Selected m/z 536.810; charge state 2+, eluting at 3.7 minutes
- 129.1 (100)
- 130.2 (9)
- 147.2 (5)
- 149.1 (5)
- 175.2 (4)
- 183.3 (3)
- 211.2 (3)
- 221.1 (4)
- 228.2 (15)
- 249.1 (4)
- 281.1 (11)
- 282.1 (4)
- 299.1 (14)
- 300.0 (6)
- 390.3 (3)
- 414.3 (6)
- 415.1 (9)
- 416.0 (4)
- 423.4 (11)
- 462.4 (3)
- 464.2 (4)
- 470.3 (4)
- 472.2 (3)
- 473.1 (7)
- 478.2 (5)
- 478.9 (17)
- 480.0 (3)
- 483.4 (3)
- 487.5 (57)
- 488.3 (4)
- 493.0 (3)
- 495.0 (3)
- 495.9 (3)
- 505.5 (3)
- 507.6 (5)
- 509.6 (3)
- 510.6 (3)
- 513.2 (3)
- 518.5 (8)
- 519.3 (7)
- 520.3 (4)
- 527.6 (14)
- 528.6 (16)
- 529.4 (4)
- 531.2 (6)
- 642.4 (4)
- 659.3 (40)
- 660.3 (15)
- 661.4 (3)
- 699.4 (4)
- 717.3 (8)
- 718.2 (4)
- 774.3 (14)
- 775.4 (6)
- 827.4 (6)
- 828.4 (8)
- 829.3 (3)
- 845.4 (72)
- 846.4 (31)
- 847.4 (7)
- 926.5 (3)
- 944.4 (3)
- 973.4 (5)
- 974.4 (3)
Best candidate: VKADLRNEK - 99%
Modified residues: none | Elemental formula: C45H81N15O15 | Theoretical neutral mass: 1071.6037 Da | Intensity explained: 71% | Taxon: Escherichia coli | Observed mass: 1071.605 Da | Order not shown by the fragments: L5-R6, N7-E8
Fragment annotation:
129.1 → y1-H2O+
845.4 → y7+
487.5 → y8++
659.3 → y5+
846.4 → y7+ iso1
528.6 → parent-NH3++
228.2 → b2+
660.3 → y5+ iso1
527.6 → parent-H2O++
774.3 → y6+
299.1 → b3+
423.4 → y7++
281.1 → b3-H2O+
828.4 → y7-NH3+
775.4 → y6+ iso1
414.3 → b4+
827.4 → y7-H2O+
147.2 → y1+
973.4 → y8+
642.4 → y5-NH3+
829.3 → y7-NH3+ iso1
211.2 → b2-NH3+
974.4 → y8+ iso1
390.3 → y3+
926.5 → b8+

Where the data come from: In terms of species, the sample is from Escherichia coli. Enzyme used for proteolysis: trypsin. Instrument and fragmentation method: Orbitrap Fusion Lumos, HCD. Fragment m/z values are accurate only to about 0.5.